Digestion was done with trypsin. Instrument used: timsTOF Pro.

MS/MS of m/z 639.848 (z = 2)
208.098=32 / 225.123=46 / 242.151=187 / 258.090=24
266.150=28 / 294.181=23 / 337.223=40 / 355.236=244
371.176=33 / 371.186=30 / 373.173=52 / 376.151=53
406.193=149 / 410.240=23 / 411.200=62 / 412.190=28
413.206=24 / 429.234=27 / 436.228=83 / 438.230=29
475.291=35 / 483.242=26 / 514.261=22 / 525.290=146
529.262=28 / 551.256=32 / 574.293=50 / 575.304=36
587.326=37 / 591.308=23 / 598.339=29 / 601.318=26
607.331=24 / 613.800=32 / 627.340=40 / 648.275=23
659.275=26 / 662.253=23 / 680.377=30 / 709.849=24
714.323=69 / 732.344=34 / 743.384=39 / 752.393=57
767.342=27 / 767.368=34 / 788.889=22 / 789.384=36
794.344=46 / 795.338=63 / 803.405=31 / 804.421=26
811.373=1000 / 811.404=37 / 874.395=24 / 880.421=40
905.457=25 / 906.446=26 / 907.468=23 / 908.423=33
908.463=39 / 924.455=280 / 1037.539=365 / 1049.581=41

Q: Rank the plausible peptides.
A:
1. IQIIPYDFNR (99%)

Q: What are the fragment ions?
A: 225.123 [b2-NH3], 242.151 [b2], 337.223 [b3-H2O], 355.236 [b3], 376.151 [int. PYD], 406.193 [y6²⁺], 436.228 [y3], 551.256 [y4], 574.293 [y9-H2O²⁺], 714.323 [y5], 794.344 [y6-NH3], 811.373 [y6], 906.446 [y7-H2O], 924.455 [y7], 1037.539 [y8]

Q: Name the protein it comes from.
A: Receptor-type tyrosine-protein phosphatase epsilon (PTPRE, P23469), residues 458 to 467.

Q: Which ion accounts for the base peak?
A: m/z 811.373 = y6; the last 6 residues (PYDFNR), charge 1+.

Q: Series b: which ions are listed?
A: b2 and b3.